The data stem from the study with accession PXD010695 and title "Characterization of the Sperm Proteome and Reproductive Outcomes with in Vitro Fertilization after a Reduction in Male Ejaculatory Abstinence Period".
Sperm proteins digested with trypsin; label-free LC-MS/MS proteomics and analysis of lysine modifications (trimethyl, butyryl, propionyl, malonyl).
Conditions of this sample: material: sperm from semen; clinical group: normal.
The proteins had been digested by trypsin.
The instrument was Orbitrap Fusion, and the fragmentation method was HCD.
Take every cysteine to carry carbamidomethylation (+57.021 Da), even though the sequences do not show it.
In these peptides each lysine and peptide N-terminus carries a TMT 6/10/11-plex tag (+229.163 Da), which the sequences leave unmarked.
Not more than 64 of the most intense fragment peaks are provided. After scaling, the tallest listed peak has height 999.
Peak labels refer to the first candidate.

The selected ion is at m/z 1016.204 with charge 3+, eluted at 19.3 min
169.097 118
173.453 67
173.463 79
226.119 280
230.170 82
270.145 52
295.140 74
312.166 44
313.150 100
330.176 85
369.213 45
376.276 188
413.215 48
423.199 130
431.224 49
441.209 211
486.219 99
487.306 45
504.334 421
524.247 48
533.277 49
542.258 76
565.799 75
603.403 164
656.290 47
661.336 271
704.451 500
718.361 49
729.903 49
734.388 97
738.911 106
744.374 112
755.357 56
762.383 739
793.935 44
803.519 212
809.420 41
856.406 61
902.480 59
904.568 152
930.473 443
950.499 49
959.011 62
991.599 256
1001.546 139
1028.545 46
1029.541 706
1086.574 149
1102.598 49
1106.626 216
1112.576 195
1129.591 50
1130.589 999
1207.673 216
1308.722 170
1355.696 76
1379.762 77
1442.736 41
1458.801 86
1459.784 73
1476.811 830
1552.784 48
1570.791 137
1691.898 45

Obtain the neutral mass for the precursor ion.
It comes to 3045.590 Da, via (m/z − 1.00728) × 3.

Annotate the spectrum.
376.276 -> y1 +K | 504.334 -> y2 +Q | 603.403 -> y3 +V | 704.451 -> y4 +T | 803.519 -> y5 +V | 904.568 -> y6 +T | 991.599 -> y7 +S | 1106.626 -> y8 +D | 1207.673 -> y9 +T | 1308.722 -> y10 +T | 1379.762 -> y11 +A | 1476.811 -> y12 +P | 738.911 -> y12²⁺ | 1691.898 -> y14 +SQ | 959.011 -> y16²⁺ +PQ | 533.277 -> b3 +DST | 661.336 -> b4 +Q | 762.383 -> b5 +T | 930.473 -> b7 +PA | 1029.541 -> b8 +V | 1130.589 -> b9 +T | 1355.696 -> b11 +PQ | 1442.736 -> b12 +S | 1570.791 -> b13 +Q | 487.306 -> y2-NH3 | 1458.801 -> y12-H2O | 1459.784 -> y12-NH3 | 729.903 -> y12-H2O²⁺ | 793.935 -> y13-H2O²⁺ | 950.499 -> y16-NH3²⁺ | 744.374 -> b5-H2O | 1112.576 -> b9-H2O | 1552.784 -> b13-H2O | 734.388 -> a5 | 902.480 -> a7 | 1001.546 -> a8 | 1102.598 -> a9 | 169.097 -> int(PA) | 226.119 -> int(PQ) | 270.145 -> int(TPA) | 295.140 -> int(PQS-H2O) | 313.150 -> int(PQS) | 369.213 -> int(TPAV) | 441.209 -> int(PQSQ) | 486.219 -> int(PATTD) | 230.170 -> cleaved tag

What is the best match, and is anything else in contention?
DSTQTPAVTPQSQPATTDSTVTVQK (0.99)

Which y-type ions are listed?
y1, y2, y3, y4, y5, y6, y7, y8, y9, y10, y11, y12, y14 and y16.

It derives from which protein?
Carnitine O-palmitoyltransferase 2, mitochondrial (CPT2, P23786), residues 390 to 414.

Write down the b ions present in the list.
b3, b4, b5, b7, b8, b9, b11, b12 and b13.